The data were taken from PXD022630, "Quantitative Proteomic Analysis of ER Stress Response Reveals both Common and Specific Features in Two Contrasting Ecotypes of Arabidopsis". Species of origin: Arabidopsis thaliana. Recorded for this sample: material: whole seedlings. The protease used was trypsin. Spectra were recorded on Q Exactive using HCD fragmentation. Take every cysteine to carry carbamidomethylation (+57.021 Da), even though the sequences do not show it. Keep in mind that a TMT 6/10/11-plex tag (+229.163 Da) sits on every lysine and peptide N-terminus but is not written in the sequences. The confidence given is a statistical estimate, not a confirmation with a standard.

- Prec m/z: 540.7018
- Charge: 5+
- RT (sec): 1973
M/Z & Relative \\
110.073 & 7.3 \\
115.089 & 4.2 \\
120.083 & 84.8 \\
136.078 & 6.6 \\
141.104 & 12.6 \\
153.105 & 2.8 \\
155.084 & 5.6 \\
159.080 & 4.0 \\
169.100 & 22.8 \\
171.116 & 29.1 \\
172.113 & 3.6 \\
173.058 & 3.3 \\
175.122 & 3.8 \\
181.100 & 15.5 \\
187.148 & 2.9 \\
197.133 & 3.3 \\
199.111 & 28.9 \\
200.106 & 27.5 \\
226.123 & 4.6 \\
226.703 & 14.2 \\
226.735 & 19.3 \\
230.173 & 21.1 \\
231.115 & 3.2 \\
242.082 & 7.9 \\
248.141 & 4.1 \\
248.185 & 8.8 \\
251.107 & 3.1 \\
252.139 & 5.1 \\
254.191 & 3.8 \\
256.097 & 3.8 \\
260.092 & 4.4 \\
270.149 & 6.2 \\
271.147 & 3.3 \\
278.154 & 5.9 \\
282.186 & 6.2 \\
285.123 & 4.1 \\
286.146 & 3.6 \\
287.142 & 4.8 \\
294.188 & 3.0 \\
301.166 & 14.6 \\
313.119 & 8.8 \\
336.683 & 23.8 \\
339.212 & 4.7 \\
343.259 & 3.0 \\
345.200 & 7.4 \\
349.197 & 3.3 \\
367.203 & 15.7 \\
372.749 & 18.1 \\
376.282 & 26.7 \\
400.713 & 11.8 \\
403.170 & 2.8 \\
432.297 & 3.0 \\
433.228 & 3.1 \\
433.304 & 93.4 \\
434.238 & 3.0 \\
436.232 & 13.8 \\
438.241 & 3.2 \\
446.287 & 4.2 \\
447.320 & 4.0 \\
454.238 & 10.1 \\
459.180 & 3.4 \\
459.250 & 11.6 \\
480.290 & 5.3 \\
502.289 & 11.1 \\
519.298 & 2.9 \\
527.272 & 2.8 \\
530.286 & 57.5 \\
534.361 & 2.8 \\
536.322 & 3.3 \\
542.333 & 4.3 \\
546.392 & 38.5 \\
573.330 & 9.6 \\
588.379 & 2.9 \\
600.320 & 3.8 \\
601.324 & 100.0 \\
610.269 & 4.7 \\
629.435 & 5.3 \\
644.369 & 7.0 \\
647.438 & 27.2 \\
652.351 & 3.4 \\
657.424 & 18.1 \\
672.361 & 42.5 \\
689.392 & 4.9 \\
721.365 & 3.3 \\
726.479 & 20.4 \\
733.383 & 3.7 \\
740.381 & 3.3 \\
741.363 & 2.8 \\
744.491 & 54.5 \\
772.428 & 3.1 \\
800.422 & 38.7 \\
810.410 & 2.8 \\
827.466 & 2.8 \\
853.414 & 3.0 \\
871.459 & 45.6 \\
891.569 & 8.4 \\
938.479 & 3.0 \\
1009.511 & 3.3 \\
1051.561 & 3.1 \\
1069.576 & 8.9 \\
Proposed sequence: DGGAAAQAPTPAIGDSAQFPTLGK
Confidence in the match: 0.99
Runners-up: none
Mods: only the fixed ones | Monoisotopic mass: 2698.4332 Da | Explained intensity: 77% | Bond coverage: 14 of 23 | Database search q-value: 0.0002 | Measured neutral mass: 2698.473 Da
Fragment matches: F immonium (120.083); int. AP-28 (141.104); int. SA (159.080); int. AP (169.100); int. IG (171.116); int. AQ-28 (172.113); int. GD (173.058); int. PT-18 (181.100); int. PT (199.111); int. AQ (200.106); cleaved tag (230.173); int. GDS-18 (242.082); int. APT-18 (252.139); int. GDS (260.092); int. APT (270.149); int. AAQ (271.147); int. PAI (282.186); int. IGD (286.146); int. SAQ (287.142); int. PAIG (339.212); b1 (345.200); int. APTP (367.203); y5^2 (372.749); y1 (376.282); y2 (433.304); y6^2 (446.287); int. PAIGD (454.238); b3 (459.250); int. PTPAI (480.290); a4 (502.289); b4 (530.286); y3 (546.392); a5 (573.330); b5 (601.324); y4-18 (629.435); a6 (644.369); y4 (647.438); b6 (672.361); y5-18 (726.479); y5 (744.491); a7 (772.428); b7 (800.422); b8 (871.459); y6 (891.569); b10-18 (1051.561); b10 (1069.576)